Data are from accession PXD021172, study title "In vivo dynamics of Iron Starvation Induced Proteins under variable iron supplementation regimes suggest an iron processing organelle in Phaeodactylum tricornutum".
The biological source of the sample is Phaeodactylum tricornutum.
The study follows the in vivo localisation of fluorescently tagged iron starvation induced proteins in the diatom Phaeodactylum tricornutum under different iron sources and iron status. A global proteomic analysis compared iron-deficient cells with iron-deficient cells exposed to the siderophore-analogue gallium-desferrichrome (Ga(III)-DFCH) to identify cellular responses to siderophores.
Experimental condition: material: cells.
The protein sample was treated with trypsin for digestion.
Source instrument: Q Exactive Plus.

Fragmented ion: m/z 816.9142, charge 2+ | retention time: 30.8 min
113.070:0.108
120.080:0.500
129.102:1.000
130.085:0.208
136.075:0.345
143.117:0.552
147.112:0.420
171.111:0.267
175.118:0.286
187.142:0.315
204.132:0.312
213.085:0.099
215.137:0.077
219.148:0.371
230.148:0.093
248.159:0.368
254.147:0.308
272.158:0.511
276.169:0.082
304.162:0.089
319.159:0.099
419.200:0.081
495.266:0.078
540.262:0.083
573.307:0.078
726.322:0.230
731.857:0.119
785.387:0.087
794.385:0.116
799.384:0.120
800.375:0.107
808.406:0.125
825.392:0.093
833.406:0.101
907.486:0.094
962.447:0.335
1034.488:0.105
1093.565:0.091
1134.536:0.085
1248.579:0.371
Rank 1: GITINTAHVE(+57.02)YETK
Reliability: 0.90
PTMs: carbamidomethylation on E10 | Precursor mass error: -1.0 ppm | Share of listed intensity explained: 68% | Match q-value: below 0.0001 | From protein: Elongation factor Tu, chloroplastic (tufA, A0T0K6) | Residues: 60-73 | Taxon: Phaeodactylum tricornutum | Order not shown by the fragments: G1-I2, T6-A7, Y11-E12
Fragment ions:
- y1, 147.11
- y2, 248.16
- y4, 540.26
- y5, 726.32
- y6, 825.39
- y7, 962.45
- y9, 1134.54
- y10, 1248.58
- y12^2, 731.86
- b2, 171.11
- b3, 272.16
- b9, 907.49
- b10, 1093.57
- y1-H2O, 129.10
- y1-NH3, 130.09
- y2-H2O, 230.15
- b3-H2O, 254.15
- a2, 143.12
- precursor-NH3^2, 808.41
- int IT-CO, 187.14
- int IT, 215.14
- immonium Y, 136.08